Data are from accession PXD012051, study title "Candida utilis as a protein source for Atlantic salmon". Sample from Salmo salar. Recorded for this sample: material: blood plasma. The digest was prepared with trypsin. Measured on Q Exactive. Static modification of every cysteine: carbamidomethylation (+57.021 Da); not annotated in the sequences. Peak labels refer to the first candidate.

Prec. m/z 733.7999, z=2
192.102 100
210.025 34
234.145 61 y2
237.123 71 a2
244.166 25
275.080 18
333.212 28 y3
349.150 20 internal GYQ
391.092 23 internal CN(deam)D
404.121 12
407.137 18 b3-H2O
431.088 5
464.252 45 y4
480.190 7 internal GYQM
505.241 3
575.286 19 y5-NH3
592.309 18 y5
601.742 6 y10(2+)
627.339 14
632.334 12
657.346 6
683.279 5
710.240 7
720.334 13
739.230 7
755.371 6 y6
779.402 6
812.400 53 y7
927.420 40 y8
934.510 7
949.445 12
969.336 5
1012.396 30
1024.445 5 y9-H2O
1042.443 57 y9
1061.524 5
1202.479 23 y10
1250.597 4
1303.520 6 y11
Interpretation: YTCN(deam)DGYQMVSK
Posterior probability: 99%
Chemical formula: C61H91N15O23S2 | Calculated monoisotopic mass: 1465.5854 Da | Precursor mass error: -0.1 ppm | Intensity explained: 60% | Bond coverage: 10 of 11 | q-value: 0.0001 | Order not fixed by the main ion series: S11-K12